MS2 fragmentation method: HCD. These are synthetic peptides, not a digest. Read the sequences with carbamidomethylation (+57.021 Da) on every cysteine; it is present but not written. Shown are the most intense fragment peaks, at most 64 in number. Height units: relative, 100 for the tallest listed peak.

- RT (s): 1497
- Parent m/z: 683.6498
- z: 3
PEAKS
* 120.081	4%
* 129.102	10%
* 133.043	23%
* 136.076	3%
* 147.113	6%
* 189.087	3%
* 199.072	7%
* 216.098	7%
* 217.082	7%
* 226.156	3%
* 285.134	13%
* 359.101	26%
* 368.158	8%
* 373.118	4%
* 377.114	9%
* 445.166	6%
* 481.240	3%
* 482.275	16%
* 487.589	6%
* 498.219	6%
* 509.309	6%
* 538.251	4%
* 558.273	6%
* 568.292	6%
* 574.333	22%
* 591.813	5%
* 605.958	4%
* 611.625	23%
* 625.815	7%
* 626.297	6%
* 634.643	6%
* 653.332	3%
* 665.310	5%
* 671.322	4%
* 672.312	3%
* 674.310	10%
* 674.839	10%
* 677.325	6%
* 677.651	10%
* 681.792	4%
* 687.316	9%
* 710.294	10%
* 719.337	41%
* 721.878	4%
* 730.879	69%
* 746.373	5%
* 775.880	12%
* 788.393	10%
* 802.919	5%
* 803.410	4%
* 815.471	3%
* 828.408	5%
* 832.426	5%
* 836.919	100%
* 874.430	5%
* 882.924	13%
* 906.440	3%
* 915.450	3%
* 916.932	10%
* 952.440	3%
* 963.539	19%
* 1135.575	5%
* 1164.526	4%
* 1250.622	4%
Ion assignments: [(147.113, "y1 +K"), (509.309, "y5"), (963.539, "y9"), (482.275, "y9 2+"), (1135.575, "y11 +GD"), (568.292, "y11 2+"), (1250.622, "y12 +D"), (625.815, "y12 2+"), (730.879, "y14 2+ +PL"), (788.393, "y15 2+ +D"), (836.919, "y16 2+ +P"), (916.932, "y17 2+ +C"), (611.625, "y17 3+"), (217.082, "b2 +DT"), (377.114, "b3 +C"), (129.102, "y1-H2O"), (721.878, "y14-H2O 2+"), (828.408, "y16-NH3 2+"), (199.072, "b2-H2O"), (359.101, "b3-H2O"), (189.087, "a2"), (677.651, "precursor-H2O 3+"), (373.118, "CPD internal"), (498.219, "PLDGD internal"), (538.251, "PDPLD internal"), (133.043, "Imm-C(cam)")]
Proposed sequence: DTCPDPLDGDPNSRPPPAK
Certainty: 0.99
PTMs: only the fixed ones | Formula: C85H133N25O32S | Theoretical neutral mass: 2047.9269 Da | Matched intensity: 59% | Observed mass: 2047.928 Da | Order taken from the database: D1-T2, P6-L7, G9-D10, P11-R14, P15-A18